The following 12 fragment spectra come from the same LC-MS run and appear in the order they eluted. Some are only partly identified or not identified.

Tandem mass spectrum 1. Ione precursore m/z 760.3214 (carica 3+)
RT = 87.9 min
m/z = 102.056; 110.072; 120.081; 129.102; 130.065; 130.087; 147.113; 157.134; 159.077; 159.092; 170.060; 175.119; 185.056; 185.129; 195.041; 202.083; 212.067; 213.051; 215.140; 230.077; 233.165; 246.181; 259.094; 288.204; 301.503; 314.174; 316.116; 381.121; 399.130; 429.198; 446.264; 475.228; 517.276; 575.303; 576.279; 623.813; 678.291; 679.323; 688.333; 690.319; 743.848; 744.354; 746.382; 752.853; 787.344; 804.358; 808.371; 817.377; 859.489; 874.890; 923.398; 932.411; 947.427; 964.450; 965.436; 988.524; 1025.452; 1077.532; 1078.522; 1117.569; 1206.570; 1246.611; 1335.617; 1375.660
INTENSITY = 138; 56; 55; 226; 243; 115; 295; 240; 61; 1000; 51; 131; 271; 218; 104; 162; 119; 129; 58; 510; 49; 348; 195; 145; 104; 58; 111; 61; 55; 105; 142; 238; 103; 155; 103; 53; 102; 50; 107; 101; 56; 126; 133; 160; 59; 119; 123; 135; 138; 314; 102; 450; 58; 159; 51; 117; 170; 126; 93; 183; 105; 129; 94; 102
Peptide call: DNWDDEEEEEEVK(cam)EAEVK
ID confidence: fair
Fragment matches: 102.056 [imm. E]; 129.102 [y1-H2O]; 130.087 [y1-NH3]; 147.113 [y1]; 159.092 [imm. W]; 202.083 [a2]; 212.067 [b2-H2O]; 213.051 [b2-NH3]; 230.077 [b2]; 246.181 [y2]; 259.094 [int. EE]; 399.130 [b3-NH3]; 429.198 [int. EAEV]; 446.264 [y4]; 575.303 [y5]; 623.813 [y10^2+]; 679.323 [y11-H2O^2+]; 688.333 [y11^2+]; 743.848 [y12-H2O^2+]; 752.853 [y12^2+]; 808.371 [y13-H2O^2+]; 817.377 [y13^2+]; 859.489 [y7]; 874.890 [y14^2+]; 923.398 [y15-H2O^2+]; 932.411 [y15^2+]; 988.524 [y8]; 1025.452 [y16^2+]; 1117.569 [y9]; 1246.611 [y10]; 1375.660 [y11]

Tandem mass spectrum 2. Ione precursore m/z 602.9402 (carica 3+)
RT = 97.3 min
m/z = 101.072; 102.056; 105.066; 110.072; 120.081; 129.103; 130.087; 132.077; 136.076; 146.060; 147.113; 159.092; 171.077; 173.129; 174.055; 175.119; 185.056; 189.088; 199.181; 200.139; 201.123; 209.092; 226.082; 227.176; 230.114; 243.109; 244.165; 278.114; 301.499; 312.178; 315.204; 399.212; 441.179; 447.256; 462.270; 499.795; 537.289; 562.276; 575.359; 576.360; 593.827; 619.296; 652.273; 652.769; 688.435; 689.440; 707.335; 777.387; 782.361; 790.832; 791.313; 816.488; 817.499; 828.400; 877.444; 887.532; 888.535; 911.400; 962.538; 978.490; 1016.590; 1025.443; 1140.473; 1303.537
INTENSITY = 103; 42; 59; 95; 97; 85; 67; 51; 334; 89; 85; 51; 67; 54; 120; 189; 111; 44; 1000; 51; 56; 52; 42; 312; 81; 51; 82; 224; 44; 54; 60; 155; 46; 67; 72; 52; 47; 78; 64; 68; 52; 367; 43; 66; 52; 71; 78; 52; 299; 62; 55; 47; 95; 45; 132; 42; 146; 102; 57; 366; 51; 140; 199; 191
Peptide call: LISW(kyn)YDNEYGYSHR
ID confidence: good
Formula: C82H111N21O26
Calculated mass: 1805.8009 Da
Matched intensity: 51%
Fragment matches: 102.056 [imm. E]; 110.072 [imm. H]; 136.076 [imm. Y]; 159.092 [imm. W]; 173.129 [int. IS-CO]; 175.119 [y1]; 199.181 [a2]; 201.123 [int. IS]; 227.176 [b2]; 278.114 [int. SW(kyn)]; 312.178 [y2]; 399.212 [y3]; 441.179 [int. SW(kyn)Y]; 562.276 [y4]; 619.296 [y5]; 652.273 [y10^2+]; 652.769 [y10^2+ iso1]; 790.832 [y12^2+]; 911.400 [y7]; 1140.473 [y9]; 1303.537 [y10]

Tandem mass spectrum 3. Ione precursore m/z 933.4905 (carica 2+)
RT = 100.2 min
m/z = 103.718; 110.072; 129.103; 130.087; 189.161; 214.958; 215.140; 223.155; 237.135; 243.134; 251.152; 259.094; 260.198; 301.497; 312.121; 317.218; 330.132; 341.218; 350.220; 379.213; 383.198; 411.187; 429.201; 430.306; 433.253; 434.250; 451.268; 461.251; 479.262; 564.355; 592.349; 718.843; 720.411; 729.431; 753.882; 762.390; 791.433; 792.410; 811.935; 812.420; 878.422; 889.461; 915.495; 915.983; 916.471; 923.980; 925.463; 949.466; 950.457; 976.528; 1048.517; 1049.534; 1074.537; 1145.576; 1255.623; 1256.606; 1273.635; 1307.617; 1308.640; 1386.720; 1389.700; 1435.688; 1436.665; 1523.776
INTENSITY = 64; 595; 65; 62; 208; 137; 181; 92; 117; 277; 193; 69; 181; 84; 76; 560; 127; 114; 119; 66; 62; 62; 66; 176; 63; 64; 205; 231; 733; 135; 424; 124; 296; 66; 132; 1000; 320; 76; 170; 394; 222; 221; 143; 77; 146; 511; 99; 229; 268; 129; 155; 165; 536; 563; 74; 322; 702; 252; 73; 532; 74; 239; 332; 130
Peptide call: EIVHLQIGQC(cam)GNQIGAK at M+1
ID confidence: fair
Alternative assignments: EIVHIQIGQC(cam)GNQIGAK at M+1 (speculative)
Fragment matches, taking the likeliest candidate: 110.072 [imm. H]; 129.103 [y1-H2O]; 130.087 [y1-NH3]; 215.140 [a2]; 223.155 [int. HL-CO]; 237.135 [int. VH]; 243.134 [b2]; 251.152 [int. HL]; 350.220 [int. IVH]; 451.268 [a4]; 461.251 [b4-H2O]; 479.262 [b4]; 564.355 [a5]; 592.349 [b5]; 720.411 [b6]; 753.882 [y14-NH3^2+]; 762.390 [y14^2+]; 811.935 [y15^2+]; 923.980 [precursor-H2O^2+]; 1145.576 [y11]; 1256.606 [y12-NH3]; 1273.635 [y12]; 1386.720 [y13]; 1523.776 [y14]

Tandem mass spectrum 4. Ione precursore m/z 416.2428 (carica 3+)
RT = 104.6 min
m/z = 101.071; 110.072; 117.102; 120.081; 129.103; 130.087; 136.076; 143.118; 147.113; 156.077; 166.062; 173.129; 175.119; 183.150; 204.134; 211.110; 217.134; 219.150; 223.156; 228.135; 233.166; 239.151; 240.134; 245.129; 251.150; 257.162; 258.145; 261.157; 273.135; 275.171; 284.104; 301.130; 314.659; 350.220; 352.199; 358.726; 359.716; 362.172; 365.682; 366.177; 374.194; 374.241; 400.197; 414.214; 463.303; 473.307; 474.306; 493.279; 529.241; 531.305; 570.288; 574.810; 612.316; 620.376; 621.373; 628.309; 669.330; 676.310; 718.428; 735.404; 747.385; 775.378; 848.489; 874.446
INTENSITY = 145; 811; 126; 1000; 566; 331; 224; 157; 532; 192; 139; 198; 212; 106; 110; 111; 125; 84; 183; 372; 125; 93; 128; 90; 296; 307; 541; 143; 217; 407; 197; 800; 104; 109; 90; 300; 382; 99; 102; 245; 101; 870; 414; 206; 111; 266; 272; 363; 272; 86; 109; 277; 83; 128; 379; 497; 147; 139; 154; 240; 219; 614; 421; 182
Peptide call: HLTPVT(-h2o)LELGGK
ID confidence: tentative
Alternative assignments: HLTPVTLE(-h2o)LGGK (speculative)
Fragment matches, taking the likeliest candidate: 110.072 [imm. H]; 129.103 [y1-H2O]; 130.087 [y1-NH3]; 147.113 [y1]; 204.134 [y2]; 223.156 [a2]; 251.150 [b2]; 261.157 [y3]; 352.199 [b3]; 374.241 [y4]

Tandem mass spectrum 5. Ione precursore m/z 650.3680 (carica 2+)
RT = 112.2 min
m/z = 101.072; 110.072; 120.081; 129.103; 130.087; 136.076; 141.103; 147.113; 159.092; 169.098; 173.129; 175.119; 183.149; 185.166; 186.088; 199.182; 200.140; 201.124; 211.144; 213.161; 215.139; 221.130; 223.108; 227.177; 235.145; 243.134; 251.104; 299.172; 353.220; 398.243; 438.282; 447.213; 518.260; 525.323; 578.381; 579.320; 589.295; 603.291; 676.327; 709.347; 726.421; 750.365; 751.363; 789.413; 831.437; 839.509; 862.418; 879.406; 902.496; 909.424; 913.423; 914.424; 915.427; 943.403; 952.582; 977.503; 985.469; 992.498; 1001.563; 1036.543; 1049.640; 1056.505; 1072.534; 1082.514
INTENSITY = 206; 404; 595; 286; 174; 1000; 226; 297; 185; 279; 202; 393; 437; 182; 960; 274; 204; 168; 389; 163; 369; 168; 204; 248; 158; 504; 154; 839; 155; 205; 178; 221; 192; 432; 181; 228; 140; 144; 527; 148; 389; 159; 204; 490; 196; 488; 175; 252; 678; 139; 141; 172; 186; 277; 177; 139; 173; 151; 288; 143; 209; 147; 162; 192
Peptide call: no confident match

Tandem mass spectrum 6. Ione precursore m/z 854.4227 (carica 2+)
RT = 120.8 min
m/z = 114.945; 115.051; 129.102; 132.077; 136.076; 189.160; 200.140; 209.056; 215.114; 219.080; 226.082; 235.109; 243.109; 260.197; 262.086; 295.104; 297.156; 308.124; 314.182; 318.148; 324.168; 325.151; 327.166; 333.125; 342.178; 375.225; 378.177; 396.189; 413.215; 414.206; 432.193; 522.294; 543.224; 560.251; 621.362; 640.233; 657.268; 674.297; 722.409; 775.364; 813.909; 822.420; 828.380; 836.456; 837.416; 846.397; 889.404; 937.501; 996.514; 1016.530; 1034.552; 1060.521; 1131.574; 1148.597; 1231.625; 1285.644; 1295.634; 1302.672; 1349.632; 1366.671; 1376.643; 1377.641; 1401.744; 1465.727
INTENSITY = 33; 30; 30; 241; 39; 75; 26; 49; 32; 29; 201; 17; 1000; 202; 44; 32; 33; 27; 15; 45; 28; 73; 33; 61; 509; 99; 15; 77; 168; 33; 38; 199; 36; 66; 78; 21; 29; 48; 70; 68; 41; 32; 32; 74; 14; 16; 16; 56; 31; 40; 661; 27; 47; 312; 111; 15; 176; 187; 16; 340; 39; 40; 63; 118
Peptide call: unidentified

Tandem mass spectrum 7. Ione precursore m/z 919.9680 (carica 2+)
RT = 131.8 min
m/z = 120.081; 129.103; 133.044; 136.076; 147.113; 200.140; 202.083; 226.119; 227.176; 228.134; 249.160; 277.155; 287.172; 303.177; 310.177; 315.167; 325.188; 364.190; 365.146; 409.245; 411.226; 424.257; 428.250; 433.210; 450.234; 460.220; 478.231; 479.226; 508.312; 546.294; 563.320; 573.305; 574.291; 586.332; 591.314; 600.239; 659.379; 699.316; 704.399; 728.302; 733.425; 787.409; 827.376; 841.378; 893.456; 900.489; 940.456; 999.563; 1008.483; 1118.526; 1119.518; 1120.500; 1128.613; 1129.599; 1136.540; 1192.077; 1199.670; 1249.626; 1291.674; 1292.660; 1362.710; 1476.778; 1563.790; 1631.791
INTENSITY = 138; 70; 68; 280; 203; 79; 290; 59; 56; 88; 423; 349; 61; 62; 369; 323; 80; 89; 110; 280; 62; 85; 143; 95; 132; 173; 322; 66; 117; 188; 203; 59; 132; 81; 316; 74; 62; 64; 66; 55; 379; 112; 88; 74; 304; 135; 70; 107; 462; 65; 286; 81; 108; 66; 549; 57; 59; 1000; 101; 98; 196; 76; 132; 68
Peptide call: EISFAYEVLSNPEK(cam)R
ID confidence: speculative
Fragment matches: 120.081 [imm. F]; 136.076 [imm. Y]; 586.332 [y4]; 787.409 [y6]; 900.489 [y7]; 999.563 [y8]; 1128.613 [y9]; 1291.674 [y10]; 1362.710 [y11]

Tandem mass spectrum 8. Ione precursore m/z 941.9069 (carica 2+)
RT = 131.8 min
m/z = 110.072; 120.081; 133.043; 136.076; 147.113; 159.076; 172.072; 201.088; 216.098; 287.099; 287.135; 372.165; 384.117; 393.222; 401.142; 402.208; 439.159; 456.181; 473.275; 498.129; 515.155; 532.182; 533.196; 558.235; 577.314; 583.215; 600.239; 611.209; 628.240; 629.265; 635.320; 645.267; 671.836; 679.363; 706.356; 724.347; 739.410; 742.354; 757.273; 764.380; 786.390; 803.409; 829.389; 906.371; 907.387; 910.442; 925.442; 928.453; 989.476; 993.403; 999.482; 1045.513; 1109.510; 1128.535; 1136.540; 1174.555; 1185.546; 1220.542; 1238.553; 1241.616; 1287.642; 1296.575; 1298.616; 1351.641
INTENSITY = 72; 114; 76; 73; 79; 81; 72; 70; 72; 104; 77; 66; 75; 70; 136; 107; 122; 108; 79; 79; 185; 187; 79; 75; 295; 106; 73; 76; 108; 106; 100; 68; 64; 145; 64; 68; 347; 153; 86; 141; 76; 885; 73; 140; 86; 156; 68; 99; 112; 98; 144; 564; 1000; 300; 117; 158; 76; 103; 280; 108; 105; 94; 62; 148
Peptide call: NGDNMLEPSSNM(ox)PWFK
ID confidence: firm
Formula: C81H119N21O27S2
Calculated mass: 1881.8026 Da
Matched intensity: 41%
Specificity: one end was not made by the enzyme
Fragment matches: 120.081 [imm. F]; 147.113 [y1]; 172.072 [b2]; 287.099 [b3]; 384.117 [b4-NH3]; 401.142 [b4]; 515.155 [b5-NH3]; 532.182 [b5]; 577.314 [y4]; 628.240 [b6-NH3]; 645.267 [b6]; 724.347 [y5]; 1045.513 [y9-CH4SO]; 1109.510 [y9]; 1174.555 [y10-CH4SO]; 1220.542 [y10-H2O]; 1238.553 [y10]; 1287.642 [y11-CH4SO]; 1351.641 [y11]

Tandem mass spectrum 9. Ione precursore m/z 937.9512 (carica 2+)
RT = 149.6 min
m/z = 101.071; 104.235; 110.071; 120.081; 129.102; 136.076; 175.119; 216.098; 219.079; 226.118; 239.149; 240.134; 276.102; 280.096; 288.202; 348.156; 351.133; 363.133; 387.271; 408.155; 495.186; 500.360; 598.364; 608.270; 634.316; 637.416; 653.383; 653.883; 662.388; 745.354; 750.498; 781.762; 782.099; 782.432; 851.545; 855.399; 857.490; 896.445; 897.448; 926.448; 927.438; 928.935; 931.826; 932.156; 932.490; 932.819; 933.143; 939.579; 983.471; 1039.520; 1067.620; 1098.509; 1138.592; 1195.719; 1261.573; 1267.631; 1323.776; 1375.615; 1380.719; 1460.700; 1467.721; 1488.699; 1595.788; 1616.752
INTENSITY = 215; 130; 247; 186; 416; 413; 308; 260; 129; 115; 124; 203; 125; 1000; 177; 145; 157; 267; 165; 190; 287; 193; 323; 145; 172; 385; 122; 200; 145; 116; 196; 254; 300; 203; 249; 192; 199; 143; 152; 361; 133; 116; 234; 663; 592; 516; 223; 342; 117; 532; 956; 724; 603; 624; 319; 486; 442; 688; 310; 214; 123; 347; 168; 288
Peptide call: FEALAAHDALVELSGAM(ox)N
ID confidence: firm
Formula: C81H127N21O28S
Calculated mass: 1873.8880 Da
Matched intensity: 28%
Specificity: one end was not made by the enzyme
Fragment matches: 110.071 [imm. H]; 120.081 [imm. F]; 216.098 [y2-CH4SO]; 276.102 [int. GAM(ox)]; 280.096 [y2]; 348.156 [b3]; 351.133 [y3]; 363.133 [int. SGAM(ox)]; 408.155 [y4]; 495.186 [y5]; 608.270 [y6]; 634.316 [b12^2+]; 855.399 [b8]; 1039.520 [b10]; 1138.592 [b11]; 1267.631 [b12]; 1380.719 [b13]

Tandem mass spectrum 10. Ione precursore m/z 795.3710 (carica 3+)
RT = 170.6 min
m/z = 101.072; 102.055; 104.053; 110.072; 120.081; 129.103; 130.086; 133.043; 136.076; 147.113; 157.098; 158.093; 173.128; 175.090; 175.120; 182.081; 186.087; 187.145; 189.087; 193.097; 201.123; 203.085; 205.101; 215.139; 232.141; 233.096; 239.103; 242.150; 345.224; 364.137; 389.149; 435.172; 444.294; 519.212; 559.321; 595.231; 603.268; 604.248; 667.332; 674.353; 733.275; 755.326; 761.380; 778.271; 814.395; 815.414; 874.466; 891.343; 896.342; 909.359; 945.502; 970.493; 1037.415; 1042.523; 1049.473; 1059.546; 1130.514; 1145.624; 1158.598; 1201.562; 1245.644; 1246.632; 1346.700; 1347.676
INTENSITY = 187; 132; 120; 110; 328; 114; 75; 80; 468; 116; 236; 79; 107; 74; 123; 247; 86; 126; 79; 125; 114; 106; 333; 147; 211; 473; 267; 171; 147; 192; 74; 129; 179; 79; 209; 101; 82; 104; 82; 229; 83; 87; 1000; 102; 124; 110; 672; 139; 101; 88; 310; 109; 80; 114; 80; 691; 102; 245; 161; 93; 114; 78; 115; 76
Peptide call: TMMAC(cam)GGSIQTSVNALSDDVLGR at M+1
ID confidence: firm
Formula: C95H163N29O36S3
Calculated mass: 2382.0978 Da
Matched intensity: 59%
Fragment matches: 101.072 [imm. Q]; 104.053 [imm. M]; 133.043 [imm. C(cam)]; 158.093 [y1-NH3]; 173.128 [int. SI-CO]; 175.090 [int. MA-CO]; 175.120 [y1]; 186.087 [int. NA]; 189.087 [int. TS]; 201.123 [int. SI]; 203.085 [int. MA]; 205.101 [a2]; 232.141 [y2]; 233.096 [b2]; 242.150 [int. IQ]; 345.224 [y3]; 364.137 [b3]; 435.172 [b4]; 444.294 [y4]; 559.321 [y5]; 674.353 [y6]; 761.380 [y7]; 778.271 [b8-H2O]; 874.466 [y8]; 909.359 [b9]; 945.502 [y9]; 1037.415 [b10]; 1042.523 [y10-NH3]; 1059.546 [y10]; 1245.644 [y12]; 1346.700 [y13]

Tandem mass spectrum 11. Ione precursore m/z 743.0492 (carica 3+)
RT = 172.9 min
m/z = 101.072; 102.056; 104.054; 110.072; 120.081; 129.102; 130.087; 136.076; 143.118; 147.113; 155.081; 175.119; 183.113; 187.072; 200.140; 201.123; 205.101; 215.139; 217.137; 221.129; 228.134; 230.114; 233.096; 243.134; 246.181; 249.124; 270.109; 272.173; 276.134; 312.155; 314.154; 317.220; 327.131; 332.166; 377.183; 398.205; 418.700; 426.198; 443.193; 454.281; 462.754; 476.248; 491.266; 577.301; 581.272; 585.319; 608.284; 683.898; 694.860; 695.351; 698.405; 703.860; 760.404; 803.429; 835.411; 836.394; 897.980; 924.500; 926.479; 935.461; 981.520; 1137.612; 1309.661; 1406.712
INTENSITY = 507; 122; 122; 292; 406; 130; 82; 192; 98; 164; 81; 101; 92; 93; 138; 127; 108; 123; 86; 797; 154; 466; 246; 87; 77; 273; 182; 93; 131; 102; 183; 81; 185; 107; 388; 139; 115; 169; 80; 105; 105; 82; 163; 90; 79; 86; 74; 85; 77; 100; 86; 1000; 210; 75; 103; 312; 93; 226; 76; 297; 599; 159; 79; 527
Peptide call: TFQVTMLPGDGVGPELMHAVK
ID confidence: firm
Formula: C99H159N25O29S2
Calculated mass: 2226.1177 Da
Matched intensity: 78%
Specificity: one end was not made by the enzyme
Fragment matches: 101.072 [imm. Q]; 102.056 [imm. E]; 104.054 [imm. M]; 110.072 [imm. H]; 120.081 [imm. F]; 129.102 [y1-H2O]; 130.087 [y1-NH3]; 147.113 [y1]; 155.081 [int. PG]; 183.113 [int. VT-H2O]; 200.140 [int. QV-CO]; 201.123 [int. VT]; 205.101 [int. TM-CO]; 215.139 [int. EL-CO]; 221.129 [a2]; 228.134 [int. QV]; 233.096 [int. TM]; 243.134 [int. EL]; 246.181 [y2]; 249.124 [b2]; 270.109 [int. PGD]; 276.134 [int. FQ]; 314.154 [int. VTM-H2O]; 317.220 [y3]; 327.131 [int. PGDG]; 332.166 [int. VTM]; 377.183 [b3]; 426.198 [int. PGDGV]; 454.281 [y4]; 462.754 [y8^2+]; 476.248 [b4]; 491.266 [y9^2+]; 577.301 [b5]; 585.319 [y5]; 608.284 [int. PELMH]; 694.860 [y14-H2O^2+]; 695.351 [y14-NH3^2+]; 698.405 [y6]; 703.860 [y14^2+]; 760.404 [y15^2+]; 924.500 [y8]; 981.520 [y9]; 1137.612 [y11]; 1309.661 [y13]; 1406.712 [y14]

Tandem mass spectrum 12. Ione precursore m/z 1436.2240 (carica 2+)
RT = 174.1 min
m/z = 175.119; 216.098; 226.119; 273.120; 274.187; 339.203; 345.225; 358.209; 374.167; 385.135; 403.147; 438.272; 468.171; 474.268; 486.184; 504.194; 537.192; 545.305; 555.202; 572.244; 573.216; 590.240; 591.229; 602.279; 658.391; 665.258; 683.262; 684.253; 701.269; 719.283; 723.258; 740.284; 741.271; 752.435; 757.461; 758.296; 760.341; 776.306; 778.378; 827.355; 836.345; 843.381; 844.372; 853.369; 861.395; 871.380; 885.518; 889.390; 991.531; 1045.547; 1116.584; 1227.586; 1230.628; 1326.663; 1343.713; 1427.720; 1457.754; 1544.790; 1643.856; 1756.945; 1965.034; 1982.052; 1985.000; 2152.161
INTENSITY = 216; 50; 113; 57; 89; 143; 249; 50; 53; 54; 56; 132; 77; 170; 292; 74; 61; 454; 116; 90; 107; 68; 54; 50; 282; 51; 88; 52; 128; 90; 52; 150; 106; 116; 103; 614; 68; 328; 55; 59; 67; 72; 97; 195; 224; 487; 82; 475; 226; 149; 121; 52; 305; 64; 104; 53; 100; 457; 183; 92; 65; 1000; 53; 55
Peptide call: EGTDTSQGIPQLVSNINAC(cam)QVIAEAVR at M+1
ID confidence: firm
Formula: C119H200N36O44S
Calculated mass: 2869.4240 Da
Matched intensity: 82%
Fragment matches: 175.119 [y1]; 216.098 [int. SQ]; 226.119 [int. PQ]; 273.120 [int. SQG]; 274.187 [y2]; 339.203 [int. IPQ]; 345.225 [y3]; 374.167 [int. TSQG]; 385.135 [b4-H2O]; 403.147 [b4]; 438.272 [int. PQLV]; 474.268 [y4]; 486.184 [b5-H2O]; 504.194 [b5]; 545.305 [y5]; 573.216 [b6-H2O]; 591.229 [b6]; 658.391 [y6]; 701.269 [b7-H2O]; 719.283 [b7]; 757.461 [y7]; 758.296 [b8-H2O]; 776.306 [b8]; 861.395 [a9]; 871.380 [b9-H2O]; 885.518 [y8]; 889.390 [b9]; 991.531 [y18^2+]; 1045.547 [y9]; 1116.584 [y10]; 1227.586 [b12]; 1230.628 [y11]; 1326.663 [b13]; 1343.713 [y12]; 1457.754 [y13]; 1544.790 [y14]; 1643.856 [y15]; 1756.945 [y16]; 1965.034 [y18-NH3]; 1982.052 [y18]; 2152.161 [y20]

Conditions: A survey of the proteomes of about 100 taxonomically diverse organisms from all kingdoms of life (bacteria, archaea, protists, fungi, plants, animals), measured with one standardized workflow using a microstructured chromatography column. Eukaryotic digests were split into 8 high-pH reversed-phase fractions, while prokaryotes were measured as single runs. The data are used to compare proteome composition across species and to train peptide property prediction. Recorded for this sample: organism: Gallus gallus; fraction: high-pH fraction 7. Proteolysis: trypsin. Spectra from Q Exactive, fragmentation method HCD.